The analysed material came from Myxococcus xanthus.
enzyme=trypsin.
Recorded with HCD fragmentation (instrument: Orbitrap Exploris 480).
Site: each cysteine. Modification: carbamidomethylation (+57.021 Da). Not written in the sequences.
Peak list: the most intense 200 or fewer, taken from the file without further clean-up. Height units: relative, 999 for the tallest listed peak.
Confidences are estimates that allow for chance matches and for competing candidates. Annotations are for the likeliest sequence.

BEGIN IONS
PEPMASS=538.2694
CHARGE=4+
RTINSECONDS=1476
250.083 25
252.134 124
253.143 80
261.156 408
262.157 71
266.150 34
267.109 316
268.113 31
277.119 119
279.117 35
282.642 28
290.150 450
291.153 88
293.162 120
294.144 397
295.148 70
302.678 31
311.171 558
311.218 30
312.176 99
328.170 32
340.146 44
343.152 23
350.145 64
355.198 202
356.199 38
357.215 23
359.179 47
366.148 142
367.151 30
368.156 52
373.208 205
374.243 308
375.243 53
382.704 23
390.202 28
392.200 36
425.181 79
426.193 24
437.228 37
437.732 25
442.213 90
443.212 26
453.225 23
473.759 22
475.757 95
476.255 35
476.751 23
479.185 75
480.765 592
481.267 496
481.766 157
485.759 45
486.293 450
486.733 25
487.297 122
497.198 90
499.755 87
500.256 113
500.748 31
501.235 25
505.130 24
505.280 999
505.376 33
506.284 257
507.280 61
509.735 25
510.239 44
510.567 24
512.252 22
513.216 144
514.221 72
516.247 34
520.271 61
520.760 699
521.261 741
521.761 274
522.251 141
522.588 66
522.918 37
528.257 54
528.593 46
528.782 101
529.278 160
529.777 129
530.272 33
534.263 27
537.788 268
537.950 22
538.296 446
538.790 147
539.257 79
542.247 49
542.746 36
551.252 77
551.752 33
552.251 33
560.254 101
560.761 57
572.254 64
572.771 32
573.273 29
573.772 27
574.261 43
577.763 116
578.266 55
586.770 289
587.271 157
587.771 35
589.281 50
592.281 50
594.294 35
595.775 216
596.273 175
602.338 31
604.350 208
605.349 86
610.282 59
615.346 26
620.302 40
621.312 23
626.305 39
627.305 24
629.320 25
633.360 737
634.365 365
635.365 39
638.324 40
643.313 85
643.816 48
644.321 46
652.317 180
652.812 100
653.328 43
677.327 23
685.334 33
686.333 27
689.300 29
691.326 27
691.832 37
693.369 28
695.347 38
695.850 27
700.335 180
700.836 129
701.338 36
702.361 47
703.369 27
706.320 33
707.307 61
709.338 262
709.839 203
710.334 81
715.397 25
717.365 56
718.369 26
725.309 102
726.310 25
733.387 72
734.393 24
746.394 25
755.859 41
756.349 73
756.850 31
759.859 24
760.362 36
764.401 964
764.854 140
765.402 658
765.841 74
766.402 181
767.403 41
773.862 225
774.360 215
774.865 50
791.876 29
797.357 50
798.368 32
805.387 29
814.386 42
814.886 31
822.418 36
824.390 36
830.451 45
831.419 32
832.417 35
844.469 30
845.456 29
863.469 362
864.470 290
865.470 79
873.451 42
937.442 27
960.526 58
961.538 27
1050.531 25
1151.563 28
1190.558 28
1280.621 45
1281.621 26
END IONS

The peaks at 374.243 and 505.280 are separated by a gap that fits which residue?
The interval measures 131.037 and matches methionine (M), residue mass 131.040.

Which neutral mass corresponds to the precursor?
M = (m/z − 1.00728) × 4 = 2149.048 Da.

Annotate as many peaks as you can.
261.156: y2 +NK | 374.243: y3 +L | 505.280: y4 +M | 253.143: y4^2 | 604.350: y5 +V | 302.678: y5^2 | 733.387: y6 +E | 960.526: y8 +LN | 480.765: y8^2 | 267.109: b2 +EH | 368.156: b3 +T | 497.198: b4 +E | 610.282: b5 +I | 725.309: b6 +D | 509.735: b9^2 +VGH | 560.254: b10^2 +T | 1190.558: b11 +A | 595.775: b11^2 | 652.317: b12^2 +L | 709.338: b13^2 +N | 773.862: b14^2 +E | 516.247: b14^3 | 357.215: y3-NH3 | 507.280: y9-H2O^2 | 350.145: b3-H2O | 479.185: b4-H2O | 707.307: b6-H2O | 551.252: b10-H2O^2 | 586.770: b11-H2O^2 | 643.313: b12-H2O^2 | 700.335: b13-H2O^2 | 764.854: b14-H2O^2 | 814.386: b15-H2O^2 | 262.157: y2 isotope | 268.113: b2 isotope | 375.243: y3 isotope | 481.267: y8^2 isotope | 481.766: y8^2 2nd isotope | 506.284: y4 isotope | 551.752: b10-H2O^2 isotope | 552.251: b10-H2O^2 2nd isotope | 560.761: b10^2 isotope | 587.271: b11-H2O^2 isotope | 587.771: b11-H2O^2 2nd isotope | 596.273: b11^2 isotope | 605.349: y5 isotope | 643.816: b12-H2O^2 isotope | 644.321: b12-H2O^2 2nd isotope | 700.836: b13-H2O^2 isotope | 701.338: b13-H2O^2 2nd isotope | 709.839: b13^2 isotope | 726.310: b6 isotope | 734.393: y6 isotope | 774.360: b14^2 isotope | 774.865: b14^2 2nd isotope | 814.886: b15-H2O^2 isotope

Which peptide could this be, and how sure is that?
EHTEIDVGHTALNEVMLNK, 99%
Likely co-fragmented peptide: NPVMFLEPK, 2+, precursor 537.79. Ions: 311.171: b3 | 373.208: y3 | 442.213: b4 | 486.293: y4 | 589.281: b5 | 633.360: y5 | 702.361: b6 | 764.401: y6 | 863.469: y7